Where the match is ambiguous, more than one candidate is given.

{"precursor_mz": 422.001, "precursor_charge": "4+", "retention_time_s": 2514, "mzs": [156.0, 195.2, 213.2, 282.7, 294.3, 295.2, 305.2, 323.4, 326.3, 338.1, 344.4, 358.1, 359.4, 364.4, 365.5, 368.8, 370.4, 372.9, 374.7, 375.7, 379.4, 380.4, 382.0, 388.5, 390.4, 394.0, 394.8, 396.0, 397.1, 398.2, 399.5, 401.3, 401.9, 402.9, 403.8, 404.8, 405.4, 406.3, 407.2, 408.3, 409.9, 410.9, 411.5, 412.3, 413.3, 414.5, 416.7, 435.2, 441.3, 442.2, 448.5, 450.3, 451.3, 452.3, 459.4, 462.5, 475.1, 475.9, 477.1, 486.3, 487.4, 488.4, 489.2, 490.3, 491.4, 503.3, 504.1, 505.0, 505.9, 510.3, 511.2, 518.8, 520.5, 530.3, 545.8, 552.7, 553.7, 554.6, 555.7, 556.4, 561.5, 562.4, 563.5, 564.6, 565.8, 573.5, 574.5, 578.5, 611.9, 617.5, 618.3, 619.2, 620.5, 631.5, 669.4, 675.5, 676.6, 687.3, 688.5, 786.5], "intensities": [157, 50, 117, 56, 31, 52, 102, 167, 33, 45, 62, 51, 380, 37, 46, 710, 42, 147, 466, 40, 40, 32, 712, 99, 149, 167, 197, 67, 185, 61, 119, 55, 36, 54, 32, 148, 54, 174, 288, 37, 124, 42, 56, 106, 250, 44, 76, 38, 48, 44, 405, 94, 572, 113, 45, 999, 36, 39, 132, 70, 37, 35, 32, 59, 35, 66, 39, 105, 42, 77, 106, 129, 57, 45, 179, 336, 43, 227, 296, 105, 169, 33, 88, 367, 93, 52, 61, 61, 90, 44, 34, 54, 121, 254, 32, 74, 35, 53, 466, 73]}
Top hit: [TMTpro]-LC[Carbamidomethyl]HAHPTLK[TMTpro]
Posterior probability: 95%
Runners-up: nothing close
PTMs: a TMTpro tag on the N-terminus, carbamidomethylation on C2 and a TMTpro tag on K9
Chemical formula: C63[13C]14H127N17[15N]4O18S
Theoretical neutral mass: 1683.9740 Da
Intensity explained: 32%
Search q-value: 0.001
From protein: Acyl-coenzyme A thioesterase 11 (Acot11, Q8VHQ9)
Species: Mus musculus
Observed mass: 1683.975 Da
Residues the ladder does not order: L1-C2, H3-A4
Annotation: 374.7: b7+++, 382.0: y4++, 394.0: b4++, 450.3: y5++, 451.3: y1, 452.3: y1 isotope, 462.5: b5++, 511.2: b6++, 554.6: y7++, 561.5: b7++, 564.6: y2, 565.8: y2 isotope, 578.5: b2, 786.5: b4

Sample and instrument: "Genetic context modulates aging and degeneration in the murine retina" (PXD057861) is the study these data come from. Sample source (organism): Mus musculus. Sample conditions: material: retina; mixed conditions: nine mouse strains at 4, 12 and 18 months, both sexes, plus pooled carrier channel. Digest: trypsin. Spectra were recorded on Orbitrap Eclipse using CID fragmentation. Fragment masses are of low resolution, good to about 0.5 m/z.